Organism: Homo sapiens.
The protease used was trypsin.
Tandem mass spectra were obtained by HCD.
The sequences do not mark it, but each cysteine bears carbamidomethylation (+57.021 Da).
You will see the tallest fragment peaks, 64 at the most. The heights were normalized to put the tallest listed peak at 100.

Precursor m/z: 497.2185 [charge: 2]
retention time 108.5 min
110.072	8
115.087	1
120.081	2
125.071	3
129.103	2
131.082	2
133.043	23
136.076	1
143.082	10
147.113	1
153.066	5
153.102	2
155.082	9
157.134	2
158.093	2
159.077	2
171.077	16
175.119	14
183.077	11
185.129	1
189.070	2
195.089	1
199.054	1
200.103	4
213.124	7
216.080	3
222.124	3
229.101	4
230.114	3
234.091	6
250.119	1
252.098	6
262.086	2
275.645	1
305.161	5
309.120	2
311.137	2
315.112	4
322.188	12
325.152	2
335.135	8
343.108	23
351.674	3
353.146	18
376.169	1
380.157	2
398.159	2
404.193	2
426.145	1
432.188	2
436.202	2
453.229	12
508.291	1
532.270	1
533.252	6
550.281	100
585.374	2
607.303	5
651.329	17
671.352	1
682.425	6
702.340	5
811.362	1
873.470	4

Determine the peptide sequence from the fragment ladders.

The precursor has m/z 497.2185 and charge 2+, which gives a neutral mass of 992.422 Da.

Stepping through the y ions from the C-terminus, beginning from water plus a proton (19.018):
y1 175.119: +156.101 = R
y2 322.188: +147.069 = F
y3 453.229: +131.041 = M
y4 550.281: +97.052 = P
y5 651.329: +101.048 = T
y6 811.362: +160.033 = C(+57.02)
Gap between the last y ion and the whole peptide (MH+): 182.07 = unidentified residues

The b-ion series, read from the N-terminus, with a start of 1.007 (one proton):
b? 183.077: +182.070 = unidentified residues
b? 343.108: +160.031 = C(+57.02)

These steps get as far as [gap 182.070]CTPMFR, leaving the gaps open.

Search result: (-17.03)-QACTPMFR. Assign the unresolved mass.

The gap of 182.070 is (-17.03)-QA, calculated 182.069.
The peptide's calculated mass is 992.421 Da.

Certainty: 0.99
Fragment matches: 120.081: imm. F; 133.043: imm. C(cam); 155.082: a2; 158.093: y1-NH3; 175.119: y1; 183.077: b2; 229.101: int(PM); 234.091: int(CT-CO); 262.086: int(CT); 275.645: y4++; 305.161: y2-NH3; 315.112: a3; 322.188: y2; 343.108: b3; 376.169: int(PMF); 426.145: b4-H2O; 436.202: y3-NH3; 453.229: y3; 532.270: y4-H2O; 533.252: y4-NH3; 550.281: y4; 651.329: y5; 811.362: y6